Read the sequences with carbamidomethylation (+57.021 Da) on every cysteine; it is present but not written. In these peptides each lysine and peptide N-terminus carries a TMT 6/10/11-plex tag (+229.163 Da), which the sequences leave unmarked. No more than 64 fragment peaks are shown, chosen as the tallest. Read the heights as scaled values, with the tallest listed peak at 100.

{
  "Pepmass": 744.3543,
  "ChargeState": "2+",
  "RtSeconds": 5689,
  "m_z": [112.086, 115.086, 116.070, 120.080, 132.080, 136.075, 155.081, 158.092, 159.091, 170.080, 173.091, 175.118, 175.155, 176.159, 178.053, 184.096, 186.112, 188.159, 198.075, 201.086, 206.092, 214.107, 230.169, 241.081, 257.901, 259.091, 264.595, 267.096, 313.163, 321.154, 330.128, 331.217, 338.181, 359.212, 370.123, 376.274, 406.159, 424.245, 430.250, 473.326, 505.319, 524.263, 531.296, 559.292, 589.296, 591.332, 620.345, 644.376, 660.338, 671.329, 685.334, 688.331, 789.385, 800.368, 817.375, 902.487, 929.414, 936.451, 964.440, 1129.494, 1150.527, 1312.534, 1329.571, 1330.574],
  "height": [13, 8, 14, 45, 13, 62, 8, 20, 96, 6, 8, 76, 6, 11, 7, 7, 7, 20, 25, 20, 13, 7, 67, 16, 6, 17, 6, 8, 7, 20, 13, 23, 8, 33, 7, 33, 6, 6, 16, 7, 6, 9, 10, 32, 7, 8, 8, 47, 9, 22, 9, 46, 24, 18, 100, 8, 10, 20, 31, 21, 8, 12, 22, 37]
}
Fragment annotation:
175.118,y1 +R
338.181,y2 +Y
524.263,y3 +W
671.329,y4 +F
800.368,y5 +E
929.414,y6 +E
1129.494,y8 +AE
359.212,b1 +E
430.250,b2 +A
559.292,b3 +E
688.331,b4 +E
817.375,b5 +E
964.440,b6 +F
1150.527,b7 +W
158.092,y1-17
321.154,y2-17
331.217,a1
531.296,a3
660.338,a4
789.385,a5
936.451,a6
173.091,int. AE-28
201.086,int. AE
241.081,int. EE-18
259.091,int. EE
330.128,int. AEE
406.159,int. EEF
112.086,imm(R-17)
120.080,imm(F)
136.075,imm(Y)
159.091,imm(W)
230.169,intact tag
Putative IDs:
1) EAEEEFWYR (secure, 99%)
Formula: C66[13C]4H95N14[15N]O21
Precursor mass error: +0.6 ppm
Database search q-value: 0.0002
Protein match: NADH dehydrogenase [ubiquinone] 1 beta subcomplex subunit 9 (NDUFB9, Q9Y6M9)
Measured neutral mass: 1486.694 Da

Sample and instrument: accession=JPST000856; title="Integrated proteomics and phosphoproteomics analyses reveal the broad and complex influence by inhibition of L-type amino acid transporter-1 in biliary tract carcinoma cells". Sample: Homo sapiens. Four biliary tract cancer cell lines were treated with the LAT1-specific inhibitor JPH203 to examine changes in protein expression and phosphorylation signalling. Treated and control samples of each cell line were labelled with tandem mass tags and analysed as whole proteome and as IMAC-enriched phosphoproteome, each labelled set split into several fractions. Sample conditions: strain: KKU-213; material: biliary tract cancer cells; extract: whole proteome. enzyme=trypsin. The peptides were measured on Q Exactive.